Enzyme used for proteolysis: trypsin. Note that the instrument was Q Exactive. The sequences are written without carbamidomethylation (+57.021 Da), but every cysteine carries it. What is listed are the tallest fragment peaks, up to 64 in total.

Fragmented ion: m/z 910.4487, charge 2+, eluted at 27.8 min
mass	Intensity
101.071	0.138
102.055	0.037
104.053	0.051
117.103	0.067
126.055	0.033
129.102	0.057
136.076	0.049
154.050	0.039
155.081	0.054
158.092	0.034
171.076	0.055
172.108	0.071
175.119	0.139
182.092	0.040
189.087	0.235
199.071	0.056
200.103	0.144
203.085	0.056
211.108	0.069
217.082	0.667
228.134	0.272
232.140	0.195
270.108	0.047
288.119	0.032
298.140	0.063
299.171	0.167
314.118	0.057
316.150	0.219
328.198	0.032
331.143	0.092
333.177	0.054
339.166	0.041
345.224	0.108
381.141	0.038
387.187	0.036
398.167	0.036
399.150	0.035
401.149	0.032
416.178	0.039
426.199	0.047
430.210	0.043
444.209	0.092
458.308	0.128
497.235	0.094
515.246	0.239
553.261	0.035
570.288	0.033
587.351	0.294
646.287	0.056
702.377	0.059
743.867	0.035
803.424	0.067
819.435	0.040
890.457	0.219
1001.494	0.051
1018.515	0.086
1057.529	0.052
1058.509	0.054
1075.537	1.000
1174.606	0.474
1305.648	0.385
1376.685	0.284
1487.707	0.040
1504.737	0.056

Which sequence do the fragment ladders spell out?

The precursor ion (m/z 910.4487, charge 2+) has a neutral mass of 1818.883 Da.

Stepping through the y ions from the C-terminus, beginning from water plus a proton (19.018):
y1 175.119: +156.101 = R
y2 232.140: +57.021 = G
y3 345.224: +113.084 = L/I
y4 458.308: +113.084 = L/I
y5 587.351: +129.043 = E
y6 702.377: +115.026 = D
y7 803.424: +101.047 = T
y8 890.457: +87.033 = S
y9 1018.515: +128.058 = Q
y10 1075.537: +57.022 = G
y11 1174.606: +99.069 = V
y12 1305.648: +131.042 = M
y13 1376.685: +71.037 = A
y14 1504.737: +128.052 = Q
Delta (MH+ - last y): 315.15 = residues left unassigned

b series read N-terminus first; origin at a proton (1.007):
b2 217.082: +216.075 = a gap that could be D + T, or E + S
b3 316.150: +99.068 = V
b4 444.209: +128.059 = Q
b5 515.246: +71.037 = A
b6 646.287: +131.041 = M

Result: {216.075}VQAMVGQSTDELLGR, incomplete where a mass is shown. L stands for leucine or isoleucine, which have the same mass.

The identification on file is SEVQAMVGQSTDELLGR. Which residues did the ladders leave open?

The gap of 216.075 is SE, calculated 216.075.
Total: 1818.878 Da calculated, 1818.883 Da from the precursor.

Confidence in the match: 0.99
Ions assigned: {"101.071": "imm(Q)", "102.055": "imm(E)", "104.053": "imm(M)", "158.092": "y1-17", "172.108": "internal QA-28", "175.119": "y1", "189.087": "a2", "199.071": "b2-18", "200.103": "internal QA", "203.085": "internal AM", "217.082": "b2", "228.134": "internal VQ", "232.140": "y2", "298.140": "b3-18", "299.171": "internal VQA", "316.150": "b3", "328.198": "y3-17", "331.143": "internal QAM", "345.224": "y3", "426.199": "b4-18", "430.210": "internal VQAM", "444.209": "b4", "458.308": "y4", "497.235": "b5-18", "515.246": "b5", "587.351": "y5", "646.287": "b6", "702.377": "y6", "743.867": "y14-18^2+", "803.424": "y7", "890.457": "y8", "1001.494": "y9-17", "1018.515": "y9", "1057.529": "y10-18", "1058.509": "y10-17", "1075.537": "y10", "1174.606": "y11", "1305.648": "y12", "1376.685": "y13", "1487.707": "y14-17", "1504.737": "y14"}